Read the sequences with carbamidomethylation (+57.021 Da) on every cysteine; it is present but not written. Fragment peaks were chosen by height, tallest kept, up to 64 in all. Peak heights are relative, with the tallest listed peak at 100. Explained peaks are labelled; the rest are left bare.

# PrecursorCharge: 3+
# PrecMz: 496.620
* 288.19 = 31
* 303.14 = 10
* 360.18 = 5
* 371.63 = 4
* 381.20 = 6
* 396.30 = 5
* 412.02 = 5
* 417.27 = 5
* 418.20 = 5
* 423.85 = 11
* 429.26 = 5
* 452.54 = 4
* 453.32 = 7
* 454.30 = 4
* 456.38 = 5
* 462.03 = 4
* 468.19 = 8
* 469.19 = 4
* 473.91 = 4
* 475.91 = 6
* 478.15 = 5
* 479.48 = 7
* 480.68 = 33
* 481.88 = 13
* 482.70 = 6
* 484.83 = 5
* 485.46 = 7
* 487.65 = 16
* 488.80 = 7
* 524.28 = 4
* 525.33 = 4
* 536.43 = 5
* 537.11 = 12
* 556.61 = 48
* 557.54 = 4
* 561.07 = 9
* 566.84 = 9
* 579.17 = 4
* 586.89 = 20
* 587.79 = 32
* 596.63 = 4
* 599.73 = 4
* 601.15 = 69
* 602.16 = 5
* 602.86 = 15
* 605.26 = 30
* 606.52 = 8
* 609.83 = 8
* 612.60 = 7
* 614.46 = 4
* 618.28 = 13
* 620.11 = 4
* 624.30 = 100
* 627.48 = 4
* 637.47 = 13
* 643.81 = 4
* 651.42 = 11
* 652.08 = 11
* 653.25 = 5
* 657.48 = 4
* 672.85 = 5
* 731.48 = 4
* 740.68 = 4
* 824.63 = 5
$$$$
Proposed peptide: unassigned

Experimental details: Organism(s): Mus musculus. Sample details: strain: 4T1; material: extracellular vesicles; treatment: vehicle (cremophor); time: 72 h; medium: EV-depleted medium with 5% FBS. Instrument | LTQ Orbitrap Elite. Expect fragment mass errors of up to 0.5 m/z.